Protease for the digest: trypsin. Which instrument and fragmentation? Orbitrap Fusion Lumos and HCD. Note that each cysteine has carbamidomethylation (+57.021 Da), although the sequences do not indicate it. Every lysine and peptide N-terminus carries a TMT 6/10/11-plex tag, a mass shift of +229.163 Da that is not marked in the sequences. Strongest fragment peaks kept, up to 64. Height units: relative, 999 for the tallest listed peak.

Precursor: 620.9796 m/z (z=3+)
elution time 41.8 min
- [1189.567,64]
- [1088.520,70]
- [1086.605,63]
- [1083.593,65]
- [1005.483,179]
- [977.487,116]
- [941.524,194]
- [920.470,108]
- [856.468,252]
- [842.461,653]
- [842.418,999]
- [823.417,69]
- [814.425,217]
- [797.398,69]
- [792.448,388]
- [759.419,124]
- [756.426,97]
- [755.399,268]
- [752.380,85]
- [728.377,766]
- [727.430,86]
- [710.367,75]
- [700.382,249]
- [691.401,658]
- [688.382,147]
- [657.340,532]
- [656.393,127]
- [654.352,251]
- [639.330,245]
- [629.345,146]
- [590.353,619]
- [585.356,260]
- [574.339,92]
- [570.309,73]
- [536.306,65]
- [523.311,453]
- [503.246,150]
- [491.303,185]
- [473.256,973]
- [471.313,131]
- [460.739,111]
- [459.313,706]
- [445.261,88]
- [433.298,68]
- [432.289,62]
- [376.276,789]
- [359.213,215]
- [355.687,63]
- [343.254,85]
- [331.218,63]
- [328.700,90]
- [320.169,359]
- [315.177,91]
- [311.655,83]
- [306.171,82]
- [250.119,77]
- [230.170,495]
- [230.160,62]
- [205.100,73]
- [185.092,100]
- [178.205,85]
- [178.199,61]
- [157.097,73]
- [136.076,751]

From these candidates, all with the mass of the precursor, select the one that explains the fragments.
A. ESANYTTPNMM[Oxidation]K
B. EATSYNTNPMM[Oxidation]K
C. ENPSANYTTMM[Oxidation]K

C
Matched b and y ion counts: 4 for A, 4 for B and 11 for C.

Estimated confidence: 0.98
Fragment annotation: 842.418 b6, 473.256 b2, 376.276 y1, 728.377 b5, 136.076 Y immonium, 459.313 y2-CH4SO, 691.401 y4-CH4SO, 590.353 y3-CH4SO, 657.340 b4, 230.170 intact tag, 523.311 y2, 792.448 y5-CH4SO, 755.399 y4, 654.352 y3, 700.382 a5, 639.330 b4-H2O, 814.425 a6, 359.213 b1, 1005.483 b7, 629.345 a4, 977.487 a7, 185.092 internal-PS, 445.261 a2, 710.367 b5-H2O, 570.309 b3, 157.097 internal-PS-CO, 1088.520 b8-H2O, 1189.567 b9-H2O, 331.218 a1
Likely also present: LQNAADVPANM[Oxidation]DK, 3+, precursor 621.00. Ions: 471.313 b2, 491.303 y2, 585.356 b3, 656.393 b4, 727.430 b5, 752.380 y4, 823.417 y5, 842.461 b6, 920.470 y6, 941.524 b7